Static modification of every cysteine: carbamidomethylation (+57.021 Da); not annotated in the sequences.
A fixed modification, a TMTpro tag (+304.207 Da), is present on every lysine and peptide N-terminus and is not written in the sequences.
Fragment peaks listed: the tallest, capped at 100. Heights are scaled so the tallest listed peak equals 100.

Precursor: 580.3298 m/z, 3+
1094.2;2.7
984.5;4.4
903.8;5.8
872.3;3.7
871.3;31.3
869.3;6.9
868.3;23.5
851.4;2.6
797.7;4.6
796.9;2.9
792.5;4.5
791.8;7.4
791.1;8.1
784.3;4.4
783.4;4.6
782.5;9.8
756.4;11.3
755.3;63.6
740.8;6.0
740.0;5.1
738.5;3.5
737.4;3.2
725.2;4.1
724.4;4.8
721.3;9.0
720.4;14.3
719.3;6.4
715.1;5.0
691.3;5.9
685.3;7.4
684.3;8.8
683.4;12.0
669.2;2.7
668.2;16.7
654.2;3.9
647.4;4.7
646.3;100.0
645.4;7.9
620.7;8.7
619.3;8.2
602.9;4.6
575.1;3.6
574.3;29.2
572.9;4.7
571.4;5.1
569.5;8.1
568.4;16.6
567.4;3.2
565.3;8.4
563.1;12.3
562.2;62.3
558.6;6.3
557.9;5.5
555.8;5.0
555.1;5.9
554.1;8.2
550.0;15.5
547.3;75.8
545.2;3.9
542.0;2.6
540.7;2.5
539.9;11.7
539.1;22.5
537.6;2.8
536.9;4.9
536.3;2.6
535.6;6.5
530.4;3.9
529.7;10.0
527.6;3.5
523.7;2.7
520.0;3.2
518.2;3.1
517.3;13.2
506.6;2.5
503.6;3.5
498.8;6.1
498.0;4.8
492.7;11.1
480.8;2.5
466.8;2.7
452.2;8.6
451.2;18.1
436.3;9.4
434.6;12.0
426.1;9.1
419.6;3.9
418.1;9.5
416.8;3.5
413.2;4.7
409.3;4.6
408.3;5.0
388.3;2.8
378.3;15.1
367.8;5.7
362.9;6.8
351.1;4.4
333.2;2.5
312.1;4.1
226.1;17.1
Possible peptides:
1) LVEPQISELNHR	99%
Modified residues: only the fixed ones; Elemental formula: C70[13C]7H128N20[15N]2O23; Calculated monoisotopic mass: 1737.9698 Da; Precursor mass error: -1.3 ppm; Bond coverage: 9 of 11; From protein: Dystrophin (DMD, P11532); Protein positions: 1752-1763; Neutral mass: 1737.968 Da; Order not shown by the fragments: P4-Q5, H11-R12
Assignments:
312.1 y2
378.3 y6 2+
418.1 b1
426.1 y3
434.6 y7 2+
436.3 b5 2+
492.7 b6 2+
517.3 b2
518.2 b2 iso1
539.1 y4
547.3 y9 2+
574.3 p-H2O 3+
646.3 b3
647.4 b3 iso1
668.2 y5
669.2 y5 iso1
755.3 y6
756.4 y6 iso1
868.3 y7
869.3 y7 iso1
871.3 b5
872.3 b5 iso1
984.5 b6

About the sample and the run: Organism of origin: Homo sapiens. Digestion: trypsin. Instrument and fragmentation method: Orbitrap Fusion Lumos, CID. Expect fragment mass errors of up to 0.5 m/z.